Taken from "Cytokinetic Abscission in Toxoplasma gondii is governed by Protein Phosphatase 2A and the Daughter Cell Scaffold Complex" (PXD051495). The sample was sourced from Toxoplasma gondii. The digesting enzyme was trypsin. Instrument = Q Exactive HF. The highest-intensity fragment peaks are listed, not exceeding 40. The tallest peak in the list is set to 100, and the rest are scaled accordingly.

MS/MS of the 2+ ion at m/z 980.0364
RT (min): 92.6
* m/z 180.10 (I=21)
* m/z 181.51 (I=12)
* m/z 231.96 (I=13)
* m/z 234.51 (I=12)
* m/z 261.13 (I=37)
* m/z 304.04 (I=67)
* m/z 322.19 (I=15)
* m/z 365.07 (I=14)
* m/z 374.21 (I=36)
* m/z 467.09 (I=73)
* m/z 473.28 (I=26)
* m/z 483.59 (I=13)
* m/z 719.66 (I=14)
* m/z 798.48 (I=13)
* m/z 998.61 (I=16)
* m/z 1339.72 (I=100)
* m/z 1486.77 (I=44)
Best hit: IM(ox)LVFPEDVTPQVLVSR (0.90)
Elemental formula: C89H147N21O26S; Calculated monoisotopic mass: 1958.0547 Da; Precursor mass error: +1.8 ppm; Explained intensity: 52%; Protein's organism: Toxoplasma gondii; Order taken from the database: I1-M2, P6-D8, V9-T10, P11-R17
Assignments:
ion	m/z
b2	261.13
b3	374.21
b4	473.28
y7	798.48
y9	998.61
y12	1339.72
y13	1486.77